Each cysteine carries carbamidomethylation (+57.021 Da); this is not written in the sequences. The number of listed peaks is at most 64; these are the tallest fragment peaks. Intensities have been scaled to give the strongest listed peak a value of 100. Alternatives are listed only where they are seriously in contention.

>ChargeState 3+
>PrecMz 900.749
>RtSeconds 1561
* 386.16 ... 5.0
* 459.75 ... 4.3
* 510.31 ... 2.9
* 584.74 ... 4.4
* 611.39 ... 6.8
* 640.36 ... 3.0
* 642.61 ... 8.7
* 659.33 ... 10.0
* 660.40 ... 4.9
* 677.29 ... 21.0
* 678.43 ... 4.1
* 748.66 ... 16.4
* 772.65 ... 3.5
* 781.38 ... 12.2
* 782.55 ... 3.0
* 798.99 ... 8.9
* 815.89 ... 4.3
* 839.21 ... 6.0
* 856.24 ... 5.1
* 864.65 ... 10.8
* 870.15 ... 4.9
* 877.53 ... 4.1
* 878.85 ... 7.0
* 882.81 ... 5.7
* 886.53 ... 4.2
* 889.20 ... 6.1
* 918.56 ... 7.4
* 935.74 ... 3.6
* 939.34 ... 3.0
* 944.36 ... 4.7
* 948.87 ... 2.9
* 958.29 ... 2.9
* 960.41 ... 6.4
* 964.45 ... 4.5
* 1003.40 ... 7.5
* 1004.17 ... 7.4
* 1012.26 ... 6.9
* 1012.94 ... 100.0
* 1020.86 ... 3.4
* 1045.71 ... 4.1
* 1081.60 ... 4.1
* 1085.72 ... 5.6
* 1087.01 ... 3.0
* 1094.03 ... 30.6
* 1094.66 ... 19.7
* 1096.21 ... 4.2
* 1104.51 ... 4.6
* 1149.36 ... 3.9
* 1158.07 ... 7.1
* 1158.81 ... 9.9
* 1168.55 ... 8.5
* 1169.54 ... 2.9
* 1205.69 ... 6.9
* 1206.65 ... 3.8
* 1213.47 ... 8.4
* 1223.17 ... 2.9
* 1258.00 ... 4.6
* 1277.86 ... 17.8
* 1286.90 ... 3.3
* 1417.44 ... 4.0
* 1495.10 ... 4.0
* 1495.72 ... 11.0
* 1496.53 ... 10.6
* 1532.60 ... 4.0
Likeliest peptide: ANAEKYPGLCTPDDSYHGITYAEK [99%]
Chemical formula: C118H174N30O41S
Intensity explained: 65%
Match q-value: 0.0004
From protein: Methionine gamma-lyase (mdeA_1, A0A136WFP8)
Location: 231-254
Fragment ions: y18++ = 1012.94, y19++ = 1094.03, b6+ = 677.29, b23++ = 1277.86, y13++ = 748.66, y7+ = 781.38, y13+ = 1495.72, y13+ iso1 = 1496.53, b6-H2O+ = 659.33, y14++ = 798.99, y10+ = 1168.55, b22++ or y21-H2O++ = 1213.47, y8+ = 918.56, y20++ = 1158.07, y15++ = 878.85, b11+ = 1205.69, y5+ = 611.39, b17++ = 960.41, b4+ = 386.16, b10+ = 1104.51, b20++ = 1096.21, b19++ = 1045.71, y9+ = 1081.60, b6+ iso1 = 678.43, b14+ = 1532.60, b11+ iso1 = 1206.65, y16++ = 935.74, y7+ iso1 = 782.55, y4+ = 510.31, y10+ iso1 = 1169.54

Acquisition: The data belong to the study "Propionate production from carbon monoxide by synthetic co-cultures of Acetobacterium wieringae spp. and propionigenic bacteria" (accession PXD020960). The study's record names Acetobacterium wieringae and Anaerotignum neopropionicum DSM 3847. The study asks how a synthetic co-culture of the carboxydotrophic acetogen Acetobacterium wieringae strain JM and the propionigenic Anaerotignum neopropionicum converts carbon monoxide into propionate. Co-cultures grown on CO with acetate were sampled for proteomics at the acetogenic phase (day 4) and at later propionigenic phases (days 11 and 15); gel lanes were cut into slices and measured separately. Protease used: trypsin. Mass spectrometer: LTQ Orbitrap. Fragmentation method: CID. The fragment scans are low resolution (about ±0.5 m/z).